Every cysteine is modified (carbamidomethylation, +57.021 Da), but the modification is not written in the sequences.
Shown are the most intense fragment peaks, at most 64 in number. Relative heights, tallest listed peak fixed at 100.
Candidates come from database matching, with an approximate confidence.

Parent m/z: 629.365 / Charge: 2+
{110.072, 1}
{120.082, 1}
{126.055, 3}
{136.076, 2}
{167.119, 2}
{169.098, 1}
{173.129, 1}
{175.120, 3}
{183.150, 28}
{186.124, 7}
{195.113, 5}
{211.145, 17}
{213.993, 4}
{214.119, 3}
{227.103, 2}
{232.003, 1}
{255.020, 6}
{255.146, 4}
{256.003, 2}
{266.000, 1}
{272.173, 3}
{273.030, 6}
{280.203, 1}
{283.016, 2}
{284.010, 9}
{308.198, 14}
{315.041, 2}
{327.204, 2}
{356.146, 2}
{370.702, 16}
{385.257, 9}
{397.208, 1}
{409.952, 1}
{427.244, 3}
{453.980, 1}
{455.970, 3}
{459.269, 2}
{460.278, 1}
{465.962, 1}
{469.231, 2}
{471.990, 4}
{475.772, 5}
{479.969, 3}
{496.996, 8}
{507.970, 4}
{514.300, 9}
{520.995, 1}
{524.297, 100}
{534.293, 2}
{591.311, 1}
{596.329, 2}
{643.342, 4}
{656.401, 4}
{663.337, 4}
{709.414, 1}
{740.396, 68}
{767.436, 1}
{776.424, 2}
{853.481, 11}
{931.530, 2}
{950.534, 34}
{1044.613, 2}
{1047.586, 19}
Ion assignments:
mz,ion
175.120,y1 +R
272.173,y2 +P
385.257,y3 +L
514.300,y4 +E
643.342,y5 +E
740.396,y6 +P
370.702,y6 2+
853.481,y7 +L
427.244,y7 2+
950.534,y8 +P
475.772,y8 2+
1047.586,y9 +P
524.297,y9 2+
211.145,b2 +PL
308.198,b3 +P
255.146,y2-NH3
183.150,a2
280.203,a3
167.119,internal PP-CO
195.113,internal PP
227.103,internal PE
356.146,internal PEE
469.231,internal LPEE
534.293,internal PPLPE
663.337,internal PPLPEE
Possible peptides:
  PLPPLPEELPR (confidence 0.99)
Modified residues: none
Bond coverage: 9 of 10
Order not fixed by the main ion series: P1-L2

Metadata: Organism(s): Homo sapiens. Cleaved with trypsin. MS2 fragmentation method: HCD.